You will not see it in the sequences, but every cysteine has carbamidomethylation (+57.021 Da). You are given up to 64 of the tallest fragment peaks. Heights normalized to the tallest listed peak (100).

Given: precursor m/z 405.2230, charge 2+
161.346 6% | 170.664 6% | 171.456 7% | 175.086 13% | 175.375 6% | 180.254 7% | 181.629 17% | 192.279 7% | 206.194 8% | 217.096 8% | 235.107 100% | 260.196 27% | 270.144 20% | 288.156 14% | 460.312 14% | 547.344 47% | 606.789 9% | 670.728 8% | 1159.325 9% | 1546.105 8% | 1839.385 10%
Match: DFSSIIK
Certainty: 95%
Close rivals: none
PTMs: none
Formula: C37H60N8O12
Intensity explained: 63%
Backbone bonds with an ion: 3 of 6
Peak identities: a2 = 235.107, y5 = 547.344, y2 = 260.196, internal-SSI-H2O = 270.144, y4 = 460.312, internal-SSI = 288.156

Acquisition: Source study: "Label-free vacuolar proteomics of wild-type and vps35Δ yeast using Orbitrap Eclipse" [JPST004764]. The sample was obtained from Saccharomyces cerevisiae. Recorded for this sample: strain: BY4741; material: isolated vacuoles; genotype: vps35 deletion; time: stationary phase. Digest: trypsin. MS instrument: Orbitrap Eclipse | fragmentation: HCD.